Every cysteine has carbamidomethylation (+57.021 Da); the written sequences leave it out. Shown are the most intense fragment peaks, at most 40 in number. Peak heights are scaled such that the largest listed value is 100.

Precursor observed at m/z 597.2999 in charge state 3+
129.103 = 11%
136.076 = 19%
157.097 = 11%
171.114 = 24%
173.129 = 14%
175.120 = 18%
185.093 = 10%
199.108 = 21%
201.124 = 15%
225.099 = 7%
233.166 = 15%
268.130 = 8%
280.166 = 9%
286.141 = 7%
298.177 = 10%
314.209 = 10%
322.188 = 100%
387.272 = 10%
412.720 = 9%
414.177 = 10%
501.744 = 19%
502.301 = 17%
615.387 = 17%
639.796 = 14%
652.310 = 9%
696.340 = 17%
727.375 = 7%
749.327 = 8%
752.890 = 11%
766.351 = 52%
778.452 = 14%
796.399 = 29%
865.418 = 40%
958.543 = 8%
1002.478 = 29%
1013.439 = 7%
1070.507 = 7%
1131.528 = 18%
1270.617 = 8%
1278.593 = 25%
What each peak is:
  175.120 y_1
  322.188 y_2
  652.310 y_5
  766.351 y_6
  865.418 y_7
  1002.478 y_8
  501.744 y_8++
  1131.528 y_9
  1278.593 y_10
  639.796 y_10++
  696.340 y_11++
  752.890 y_12++
  796.399 y_13++
  199.108 b_2
  286.141 b_3
  749.327 y_6-NH3
  268.130 b_3-H2O
  171.114 a_2
  157.097 PS-CO internal
  173.129 SL-CO internal
  185.093 PS internal
  201.124 SL internal
  280.166 PSL-H2O internal
  298.177 PSL internal
  314.209 SLI internal
  414.177 FEH internal
Proposed sequence: TPSLIFEHVNNTDFR
Match confidence: 99%
Mods: none
Chemical formula: C80H120N22O25
Calculated monoisotopic mass: 1788.8795 Da
Neutral mass: 1788.878 Da

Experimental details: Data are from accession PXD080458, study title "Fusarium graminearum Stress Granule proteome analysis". Sampled organism(s): Fusarium graminearum. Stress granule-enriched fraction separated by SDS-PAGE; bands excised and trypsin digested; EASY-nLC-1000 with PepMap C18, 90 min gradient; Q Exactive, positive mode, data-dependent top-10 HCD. Conditions of this sample: extract: stress granule-enriched fraction. Protease: trypsin. Acquisition instrument: Q Exactive.